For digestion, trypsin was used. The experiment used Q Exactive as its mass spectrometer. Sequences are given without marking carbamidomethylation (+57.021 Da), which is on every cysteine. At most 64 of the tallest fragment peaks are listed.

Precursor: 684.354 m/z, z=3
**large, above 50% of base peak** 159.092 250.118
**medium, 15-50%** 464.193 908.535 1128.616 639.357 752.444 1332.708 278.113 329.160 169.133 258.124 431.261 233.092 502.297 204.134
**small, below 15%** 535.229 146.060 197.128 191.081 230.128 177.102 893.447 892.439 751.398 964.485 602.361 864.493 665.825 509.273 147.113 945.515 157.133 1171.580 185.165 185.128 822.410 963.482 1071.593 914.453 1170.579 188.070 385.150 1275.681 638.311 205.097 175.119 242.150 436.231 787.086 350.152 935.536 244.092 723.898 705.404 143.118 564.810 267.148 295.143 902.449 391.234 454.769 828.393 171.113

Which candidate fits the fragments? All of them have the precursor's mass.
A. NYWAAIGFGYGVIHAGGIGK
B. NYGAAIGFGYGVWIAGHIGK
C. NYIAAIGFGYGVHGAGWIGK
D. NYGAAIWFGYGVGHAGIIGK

A
b and y ions that find a matching peak: 16 for A, 4 for B, 3 for C and 10 for D.

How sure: confident, 99%
Matched peaks: y1 at 147.11, y2 at 204.13, y5 at 431.26, y6 at 502.30, y7 at 639.36, y8 at 752.44, y10 at 908.54, y10^2 at 454.77, y11 at 1071.59, y12 at 1128.62, y12^2 at 564.81, y13 at 1275.68, y14 at 1332.71, b2 at 278.11, b3 at 464.19, b4 at 535.23, a2 at 250.12, int(IG-CO) at 143.12, int(AI-CO) at 157.13, int(IG) at 171.11, int(GF-CO) at 177.10, int(AI) at 185.13, int(GF) at 205.10, int(WA-CO) at 230.13, int(AIG) at 242.15, int(WA) at 258.12, int(WAA) at 329.16, int(YW) at 350.15, immonium W at 159.09